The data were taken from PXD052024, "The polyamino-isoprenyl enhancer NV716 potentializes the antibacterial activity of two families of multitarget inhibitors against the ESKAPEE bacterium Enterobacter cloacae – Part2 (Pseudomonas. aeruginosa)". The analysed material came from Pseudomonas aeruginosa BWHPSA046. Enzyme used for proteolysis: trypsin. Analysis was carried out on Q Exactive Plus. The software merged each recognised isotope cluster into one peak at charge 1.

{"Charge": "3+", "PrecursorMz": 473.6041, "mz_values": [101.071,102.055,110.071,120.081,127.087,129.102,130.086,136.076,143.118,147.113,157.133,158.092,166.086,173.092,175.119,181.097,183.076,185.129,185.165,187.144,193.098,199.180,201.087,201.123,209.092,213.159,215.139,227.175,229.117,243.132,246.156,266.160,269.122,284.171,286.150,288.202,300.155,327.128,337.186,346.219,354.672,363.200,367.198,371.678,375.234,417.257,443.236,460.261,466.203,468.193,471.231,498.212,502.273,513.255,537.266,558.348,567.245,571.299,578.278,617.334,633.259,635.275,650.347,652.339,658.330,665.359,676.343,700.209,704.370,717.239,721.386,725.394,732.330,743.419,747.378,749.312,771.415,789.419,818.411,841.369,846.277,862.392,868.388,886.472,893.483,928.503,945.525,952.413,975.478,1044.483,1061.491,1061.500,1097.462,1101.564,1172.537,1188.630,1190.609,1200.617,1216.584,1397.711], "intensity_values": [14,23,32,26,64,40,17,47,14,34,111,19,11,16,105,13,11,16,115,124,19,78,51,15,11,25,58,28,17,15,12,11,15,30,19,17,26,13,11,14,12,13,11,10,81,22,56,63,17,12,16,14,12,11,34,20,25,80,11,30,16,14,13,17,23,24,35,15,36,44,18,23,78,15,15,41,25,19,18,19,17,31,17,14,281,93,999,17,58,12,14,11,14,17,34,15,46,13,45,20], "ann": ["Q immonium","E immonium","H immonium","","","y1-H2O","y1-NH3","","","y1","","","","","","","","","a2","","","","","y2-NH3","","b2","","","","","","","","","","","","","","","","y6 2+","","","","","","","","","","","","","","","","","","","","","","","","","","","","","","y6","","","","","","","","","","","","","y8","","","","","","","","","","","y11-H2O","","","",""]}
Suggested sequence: LVEAIPAHEQLAK, probability 45%; alternatively LVEALPAHEQLAK, probability 45%
The sequence fits with Ile and with Leu.